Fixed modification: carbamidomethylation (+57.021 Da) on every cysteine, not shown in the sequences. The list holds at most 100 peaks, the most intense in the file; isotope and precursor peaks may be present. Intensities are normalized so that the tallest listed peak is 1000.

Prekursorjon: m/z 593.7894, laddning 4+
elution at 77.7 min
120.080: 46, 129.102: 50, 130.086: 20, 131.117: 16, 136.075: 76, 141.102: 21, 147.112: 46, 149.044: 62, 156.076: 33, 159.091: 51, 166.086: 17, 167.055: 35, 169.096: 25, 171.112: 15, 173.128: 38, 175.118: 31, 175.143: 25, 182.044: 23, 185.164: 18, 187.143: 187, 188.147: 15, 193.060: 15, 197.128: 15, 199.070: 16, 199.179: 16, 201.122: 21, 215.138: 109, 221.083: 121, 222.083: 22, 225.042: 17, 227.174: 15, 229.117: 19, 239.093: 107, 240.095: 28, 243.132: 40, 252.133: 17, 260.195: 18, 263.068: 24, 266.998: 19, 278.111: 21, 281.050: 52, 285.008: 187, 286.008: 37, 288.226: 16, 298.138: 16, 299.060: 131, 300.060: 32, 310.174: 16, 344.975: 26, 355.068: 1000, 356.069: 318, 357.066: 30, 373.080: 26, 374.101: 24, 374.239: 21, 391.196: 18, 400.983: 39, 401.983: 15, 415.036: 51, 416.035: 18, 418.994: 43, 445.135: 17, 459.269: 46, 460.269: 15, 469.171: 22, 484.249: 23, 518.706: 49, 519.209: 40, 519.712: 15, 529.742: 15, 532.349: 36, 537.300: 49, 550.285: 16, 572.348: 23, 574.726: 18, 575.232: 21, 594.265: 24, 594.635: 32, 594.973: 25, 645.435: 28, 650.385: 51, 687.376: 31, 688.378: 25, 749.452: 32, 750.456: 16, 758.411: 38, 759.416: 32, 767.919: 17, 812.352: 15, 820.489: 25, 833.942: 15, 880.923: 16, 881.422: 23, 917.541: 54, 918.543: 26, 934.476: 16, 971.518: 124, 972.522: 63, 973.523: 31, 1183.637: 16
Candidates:
1) IEDM[+15.9949]AMMTHLHEPAVLYNLK 0.95
Modifications: oxidation on M4
Elemental formula: C104H166N26O31S3
Calculated monoisotopic mass: 2371.1374 Da
Share of listed intensity explained: 15%
Bond coverage: 12 of 19
Order taken from the database: I1-E2, D3-M4, A5-M7, T8-L10, H11-E12
Fragment annotation:
215.138,a2
136.075,immonium Y
917.541,y8
650.385,y5
129.102,y1-18
537.300,y4
147.112,y1
243.132,b2
749.452,y6
918.543,y8 isotope
820.489,y7
374.239,y3
130.086,y1-17
260.195,y2
767.919,y13^2+
934.476,y16^2+
750.456,y6 isotope
1183.637,y10
812.352,b14^2+

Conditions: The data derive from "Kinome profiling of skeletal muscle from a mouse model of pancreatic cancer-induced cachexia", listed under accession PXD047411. Organism of origin: Mus musculus. The sample: strain: C57BL/6J; material: quadriceps muscle; extract: multiplexed kinase inhibitor bead enrichment. Peptides were produced with trypsin as the protease. How were the spectra acquired? On Q Exactive HF, using HCD.